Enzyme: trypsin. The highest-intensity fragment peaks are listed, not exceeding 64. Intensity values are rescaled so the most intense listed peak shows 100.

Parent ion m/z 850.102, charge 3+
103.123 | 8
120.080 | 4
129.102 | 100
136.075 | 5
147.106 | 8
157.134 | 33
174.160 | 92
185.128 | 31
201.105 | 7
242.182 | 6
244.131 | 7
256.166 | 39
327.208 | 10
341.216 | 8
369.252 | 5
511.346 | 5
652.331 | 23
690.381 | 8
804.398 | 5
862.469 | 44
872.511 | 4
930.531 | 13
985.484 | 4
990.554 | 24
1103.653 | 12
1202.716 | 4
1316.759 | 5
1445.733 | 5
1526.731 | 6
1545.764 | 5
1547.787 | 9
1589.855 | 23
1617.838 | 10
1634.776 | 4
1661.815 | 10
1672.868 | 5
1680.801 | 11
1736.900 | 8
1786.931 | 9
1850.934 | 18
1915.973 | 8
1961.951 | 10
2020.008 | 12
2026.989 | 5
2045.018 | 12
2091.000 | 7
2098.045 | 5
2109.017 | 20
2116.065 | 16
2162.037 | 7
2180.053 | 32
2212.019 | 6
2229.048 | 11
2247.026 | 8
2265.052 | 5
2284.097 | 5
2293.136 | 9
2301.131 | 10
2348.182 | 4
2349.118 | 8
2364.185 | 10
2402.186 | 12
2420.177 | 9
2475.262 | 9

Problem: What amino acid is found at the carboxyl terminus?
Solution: K = lysine.

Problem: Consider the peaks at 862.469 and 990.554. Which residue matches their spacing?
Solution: Spacing 128.085 -> lysine (K), residue mass 128.095.

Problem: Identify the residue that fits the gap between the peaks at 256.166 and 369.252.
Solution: It works out to 113.086, which fits leucine or isoleucine (L/I) (residue mass 113.084).

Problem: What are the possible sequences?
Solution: AIALAEENM[Oxidation]GSENVIKPLPASSYK
P(correct): 99%

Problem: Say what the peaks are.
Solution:
652.331,y6
862.469,y8
990.554,y9
1103.653,y10
1202.716,y11
1316.759,y12
1589.855,y15
1736.900,y16
1850.934,y17
2109.017,y19
2180.053,y20
2293.136,y21
2364.185,y22
185.128,b2
256.166,b3
369.252,b4
2402.186,b23
129.102,y1-H2O
1786.931,y17-CH4SO
1915.973,y18-CH4SO
1961.951,y18-H2O
2045.018,y19-CH4SO
2091.000,y19-H2O
2116.065,y20-CH4SO
2162.037,y20-H2O
157.134,a2
136.075,imm. Y

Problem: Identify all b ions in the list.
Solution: b2, b3, b4 and b23.